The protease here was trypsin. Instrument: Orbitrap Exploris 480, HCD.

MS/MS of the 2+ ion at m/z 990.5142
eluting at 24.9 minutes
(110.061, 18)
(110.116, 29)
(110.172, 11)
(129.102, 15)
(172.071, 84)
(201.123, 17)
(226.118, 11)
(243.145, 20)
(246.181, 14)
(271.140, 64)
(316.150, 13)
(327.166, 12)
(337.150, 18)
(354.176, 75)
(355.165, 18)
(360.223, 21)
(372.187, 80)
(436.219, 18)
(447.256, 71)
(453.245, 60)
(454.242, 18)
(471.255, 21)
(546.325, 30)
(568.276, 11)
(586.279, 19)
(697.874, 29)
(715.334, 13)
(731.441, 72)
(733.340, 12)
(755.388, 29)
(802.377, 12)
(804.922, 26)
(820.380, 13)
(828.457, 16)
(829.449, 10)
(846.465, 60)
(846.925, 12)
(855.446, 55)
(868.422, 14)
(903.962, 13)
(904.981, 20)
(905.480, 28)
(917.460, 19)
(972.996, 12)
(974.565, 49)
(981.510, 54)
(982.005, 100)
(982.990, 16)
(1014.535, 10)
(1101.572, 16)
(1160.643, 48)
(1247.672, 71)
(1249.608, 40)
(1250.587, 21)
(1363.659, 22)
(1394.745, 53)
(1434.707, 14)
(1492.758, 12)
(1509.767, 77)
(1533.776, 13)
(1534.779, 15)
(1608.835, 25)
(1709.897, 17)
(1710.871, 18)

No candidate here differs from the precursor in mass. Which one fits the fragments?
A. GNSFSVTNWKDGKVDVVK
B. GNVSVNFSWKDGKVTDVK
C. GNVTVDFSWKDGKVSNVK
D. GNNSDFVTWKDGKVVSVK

Candidate C. Matching the b and y ions to the spectrum gives 4 for A, 7 for B, 27 for C and 4 for D.

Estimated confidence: very strong, 99%
Peak labels: 129.102: y1-H2O, 172.071: b2, 201.123: int(VT), 243.145: a3, 246.181: y2, 271.140: b3, 316.150: int(TVD), 354.176: b4-H2O, 360.223: y3, 372.187: b4, 447.256: y4, 453.245: b5-H2O, 471.255: b5, 546.325: y5, 568.276: b6-H2O, 586.279: b6, 697.874: y12(2+), 715.334: b7-H2O, 731.441: y7, 755.388: y13(2+), 802.377: b8-H2O, 804.922: y14(2+), 820.380: b8, 828.457: y8-H2O, 846.465: y8, 846.925: y15-NH3(2+), 855.446: y15(2+), 904.981: y16(2+), 905.480: y16(2+) isotope, 917.460: b17(2+), 974.565: y9, 981.510: prec-H2O(2+), 982.005: prec-NH3(2+), 1160.643: y10, 1247.672: y11, 1394.745: y12, 1434.707: b13, 1509.767: y13, 1533.776: b14, 1534.779: b14 isotope, 1608.835: y14, 1709.897: y15